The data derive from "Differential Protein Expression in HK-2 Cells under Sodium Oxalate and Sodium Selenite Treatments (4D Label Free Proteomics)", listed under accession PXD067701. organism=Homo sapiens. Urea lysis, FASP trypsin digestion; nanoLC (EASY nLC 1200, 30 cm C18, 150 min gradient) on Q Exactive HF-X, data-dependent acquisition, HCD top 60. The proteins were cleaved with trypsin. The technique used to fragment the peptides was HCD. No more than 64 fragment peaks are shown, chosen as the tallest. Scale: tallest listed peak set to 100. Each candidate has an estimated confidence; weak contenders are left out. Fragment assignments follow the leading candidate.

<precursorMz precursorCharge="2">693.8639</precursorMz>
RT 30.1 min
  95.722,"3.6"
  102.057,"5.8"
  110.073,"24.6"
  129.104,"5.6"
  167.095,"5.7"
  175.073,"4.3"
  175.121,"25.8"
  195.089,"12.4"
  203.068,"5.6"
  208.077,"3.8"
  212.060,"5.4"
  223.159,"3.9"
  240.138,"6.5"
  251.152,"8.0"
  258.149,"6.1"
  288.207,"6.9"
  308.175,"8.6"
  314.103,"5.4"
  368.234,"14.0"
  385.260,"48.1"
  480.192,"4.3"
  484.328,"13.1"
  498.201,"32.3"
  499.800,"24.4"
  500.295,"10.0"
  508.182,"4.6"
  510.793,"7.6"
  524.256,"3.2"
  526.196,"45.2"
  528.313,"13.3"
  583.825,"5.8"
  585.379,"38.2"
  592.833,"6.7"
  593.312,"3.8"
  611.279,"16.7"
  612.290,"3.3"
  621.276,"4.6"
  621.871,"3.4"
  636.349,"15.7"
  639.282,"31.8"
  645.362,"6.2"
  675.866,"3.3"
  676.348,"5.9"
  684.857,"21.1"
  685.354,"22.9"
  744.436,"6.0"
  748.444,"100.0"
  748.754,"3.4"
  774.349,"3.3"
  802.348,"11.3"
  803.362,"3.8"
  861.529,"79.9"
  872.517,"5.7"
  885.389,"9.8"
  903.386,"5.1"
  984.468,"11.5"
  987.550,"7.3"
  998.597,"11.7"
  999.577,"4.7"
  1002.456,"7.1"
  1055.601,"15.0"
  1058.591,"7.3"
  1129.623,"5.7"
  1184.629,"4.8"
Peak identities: 175.121 y_1 +R, 288.207 y_2 +I, 385.260 y_3 +P, 484.328 y_4 +V, 585.379 y_5 +T, 748.444 y_6 +Y, 861.529 y_7 +L, 998.597 y_8 +H, 499.800 y_8²⁺, 1055.601 y_9 +G, 528.313 y_9²⁺, 592.833 y_10²⁺ +E, 636.349 y_11²⁺ +S, 203.068 b_2 +DS, 526.196 b_5 +EGH, 639.282 b_6 +L, 802.348 b_7 +Y, 903.386 b_8 +T, 1002.456 b_9 +V, 368.234 y_3-NH3, 583.825 y_10-H2O²⁺, 314.103 b_3-H2O, 508.182 b_5-H2O, 621.276 b_6-H2O, 885.389 b_8-H2O, 175.073 a_2, 498.201 a_5, 774.349 a_7, 684.857 prec-H2O²⁺, 685.354 prec-NH3²⁺, 167.095 GH-CO internal, 195.089 GH internal, 223.159 HL-CO internal, 251.152 HL internal, 308.175 GHL internal, 102.057 imm(E), 110.073 imm(H)
Plausible peptides:
* DSEGHLYTVPIR (99%)
Calculated monoisotopic mass: 1385.6939 Da
Error: +13.9 ppm
Matched intensity: 82%
From protein: Caveolin-1 (CAV1, Q03135)
Residues: 8-19
Taxon: Homo sapiens
Neutral mass: 1385.713 Da
Residues the ladder does not order: none